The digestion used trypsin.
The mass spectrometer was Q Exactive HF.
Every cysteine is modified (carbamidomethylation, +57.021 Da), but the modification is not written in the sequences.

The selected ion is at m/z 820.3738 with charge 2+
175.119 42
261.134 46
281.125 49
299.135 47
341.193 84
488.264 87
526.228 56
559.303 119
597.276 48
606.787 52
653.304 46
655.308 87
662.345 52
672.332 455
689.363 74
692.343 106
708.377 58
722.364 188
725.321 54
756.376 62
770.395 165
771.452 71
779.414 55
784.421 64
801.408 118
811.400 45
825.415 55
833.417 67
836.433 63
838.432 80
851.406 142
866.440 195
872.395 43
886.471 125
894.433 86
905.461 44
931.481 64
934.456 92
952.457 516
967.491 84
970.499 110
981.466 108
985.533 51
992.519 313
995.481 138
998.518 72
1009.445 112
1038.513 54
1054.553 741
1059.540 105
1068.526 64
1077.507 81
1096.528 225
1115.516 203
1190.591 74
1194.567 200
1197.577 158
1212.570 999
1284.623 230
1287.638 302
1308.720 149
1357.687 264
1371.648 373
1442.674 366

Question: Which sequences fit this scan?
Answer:
1. [-17.0265]-QSTQPYTEYAFHGK - near certain, 99%

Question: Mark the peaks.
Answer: {"y3": 341.193, "y4": 488.264, "y5": 559.303, "y6": 722.364, "y7": 851.406, "y8": 952.457, "y9": 1115.516, "y10": 1212.570, "y10++": 606.787, "y10-H2O": 1194.567}

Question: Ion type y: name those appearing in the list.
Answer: y3, y4, y5, y6, y7, y8, y9 and y10.

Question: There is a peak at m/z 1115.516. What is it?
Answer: m/z 1115.516: y9, the last 9 residues (YTEYAFHGK), charge 1+.